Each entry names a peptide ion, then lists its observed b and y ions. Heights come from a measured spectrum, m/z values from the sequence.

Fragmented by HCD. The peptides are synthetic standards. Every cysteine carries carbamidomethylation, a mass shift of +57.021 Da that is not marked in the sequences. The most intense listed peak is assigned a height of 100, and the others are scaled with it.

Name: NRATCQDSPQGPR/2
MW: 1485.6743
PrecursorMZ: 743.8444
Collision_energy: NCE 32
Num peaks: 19
175.119 1 y(1)+
271.151 7 b(2)+
272.172 1 y(2)+
329.193 2 y(3)+
443.236 2 b(4)+
554.305 11 y(5)+
603.267 1 b(5)+
608.772 1 y(11)++
641.337 100 y(6)+
686.823 2 y(12)++
756.363 6 y(7)+
846.352 94 b(7)+
884.422 5 y(8)+
933.384 10 b(8)+
1044.453 8 y(9)+
1145.500 7 y(10)+
1158.496 9 b(10)+
1215.517 7 b(11)+
1216.537 14 y(11)+

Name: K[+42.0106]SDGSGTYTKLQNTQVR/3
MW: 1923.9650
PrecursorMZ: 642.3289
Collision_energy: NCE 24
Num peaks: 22
258.145 21 b(2)+
373.172 9 b(3)+
429.743 1 y(7)++
430.193 3 b(4)+
493.791 1 y(8)++
503.294 3 y(4)+
517.225 2 b(5)+
534.254 2 b(10)++
544.315 5 y(9)++
590.796 3 b(11)++
617.337 8 y(5)+
625.846 7 y(10)++
654.825 4 b(12)++
675.294 1 b(7)+
676.370 5 y(11)++
704.881 23 y(12)++
745.395 10 y(6)+
748.397 15 y(13)++
776.908 30 y(14)++
834.421 100 y(15)++
858.479 10 y(7)+
877.937 51 y(16)++

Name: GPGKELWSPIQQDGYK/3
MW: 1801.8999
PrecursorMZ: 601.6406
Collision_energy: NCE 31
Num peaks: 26
147.113 11 y(1)+
155.081 6 b(2)+
212.103 4 b(3)+
310.176 2 y(2)+
340.198 11 b(4)+
367.198 25 y(3)+
384.706 9 b(7)++
428.222 20 b(8)++
469.241 7 b(5)+
474.743 88 y(8)++
476.748 14 b(9)++
482.225 12 y(4)+
518.259 18 y(9)++
533.290 2 b(10)++
582.325 23 b(6)+
610.283 25 y(5)+
611.299 5 y(10)++
661.349 1 b(12)++
738.342 85 y(6)+
768.404 28 b(7)+
824.920 4 y(14)++
851.426 46 y(7)+
855.436 58 b(8)+
948.479 100 y(8)+
1035.510 21 y(9)+
1065.573 4 b(10)+

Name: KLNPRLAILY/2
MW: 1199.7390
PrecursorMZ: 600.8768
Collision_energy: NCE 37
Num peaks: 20
182.081 83 y(1)+
242.186 16 b(2)+
295.165 48 y(2)+
305.195 3 b(5)++
356.229 14 b(3)+
361.737 7 b(6)++
374.739 14 y(6)++
397.256 52 b(7)++
453.798 57 b(8)++
510.340 14 b(9)++
592.370 5 y(5)+
609.383 9 b(5)+
722.467 7 b(6)+
748.472 12 y(6)+
793.504 65 b(7)+
845.524 72 y(7)+
906.588 88 b(8)+
959.567 100 y(8)+
1019.672 19 b(9)+
1072.651 62 y(9)+

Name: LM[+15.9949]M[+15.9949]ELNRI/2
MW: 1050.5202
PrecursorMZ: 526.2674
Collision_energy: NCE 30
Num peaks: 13
132.102 9 y(1)+
261.127 39 b(2)+
288.203 5 y(2)+
396.208 8 y(6)++
402.246 20 y(3)+
408.162 5 b(3)+
460.720 20 b(7)++
469.725 82 y(7)++
515.330 25 y(4)+
537.205 8 b(4)+
644.373 34 y(5)+
791.408 100 y(6)+
938.443 11 y(7)+

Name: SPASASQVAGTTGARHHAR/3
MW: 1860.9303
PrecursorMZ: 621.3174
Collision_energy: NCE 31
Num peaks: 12
175.119 5 y(1)+
185.092 31 b(2)+
256.129 25 b(3)+
343.161 6 b(4)+
532.279 8 y(10)++
567.797 29 y(11)++
617.332 19 y(12)++
681.361 21 y(13)++
724.877 80 y(14)++
760.395 47 y(15)++
803.911 100 y(16)++
839.430 78 y(17)++

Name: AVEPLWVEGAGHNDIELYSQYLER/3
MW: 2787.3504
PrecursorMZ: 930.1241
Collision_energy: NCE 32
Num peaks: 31
171.113 100 b(2)+
175.119 26 y(1)+
300.155 14 b(3)+
304.162 11 y(2)+
417.246 15 y(3)+
510.292 6 b(5)+
580.309 24 y(4)+
696.372 9 b(6)+
708.367 15 y(5)+
738.349 3 b(14)++
795.400 75 y(6)+
840.405 15 y(13)++
868.916 10 y(14)++
904.434 4 y(15)++
932.945 31 y(16)++
958.463 69 y(7)+
997.486 36 b(18)++
1047.000 49 y(18)++
1071.547 42 y(8)+
1140.040 55 y(19)++
1196.582 13 y(20)++
1200.589 53 y(9)+
1245.108 63 y(21)++
1309.630 6 y(22)++
1313.674 23 y(10)+
1428.701 20 y(11)+
1542.743 30 y(12)+
1679.802 9 y(13)+
1736.824 14 y(14)+
1864.882 9 y(16)+
1993.965 6 b(18)+

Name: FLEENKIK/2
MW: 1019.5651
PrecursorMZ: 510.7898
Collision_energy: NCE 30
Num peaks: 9
147.113 7 y(1)+
260.197 3 y(2)+
261.160 23 b(2)+
390.202 3 b(3)+
437.256 5 y(7)++
502.335 10 y(4)+
631.377 22 y(5)+
760.420 100 y(6)+
873.504 24 y(7)+

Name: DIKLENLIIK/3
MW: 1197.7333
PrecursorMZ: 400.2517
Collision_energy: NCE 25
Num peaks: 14
147.113 83 y(1)+
187.144 6 y(3)++
229.118 20 b(2)+
243.686 8 y(4)++
260.197 97 y(2)+
300.174 6 b(5)++
373.281 75 y(3)+
485.818 100 y(8)++
486.365 27 y(4)+
599.340 19 b(5)+
600.408 30 y(5)+
713.383 44 b(6)+
826.467 11 b(7)+
842.535 14 y(7)+

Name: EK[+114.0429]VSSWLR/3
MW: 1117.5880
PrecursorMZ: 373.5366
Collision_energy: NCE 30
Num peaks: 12
144.605 1 y(2)++
175.119 56 y(1)+
237.645 2 y(3)++
281.161 3 y(4)++
288.203 100 y(2)+
372.188 18 b(2)+
374.211 19 y(6)++
471.256 12 b(3)+
474.282 80 y(3)+
561.314 81 y(4)+
648.346 79 y(5)+
747.415 16 y(6)+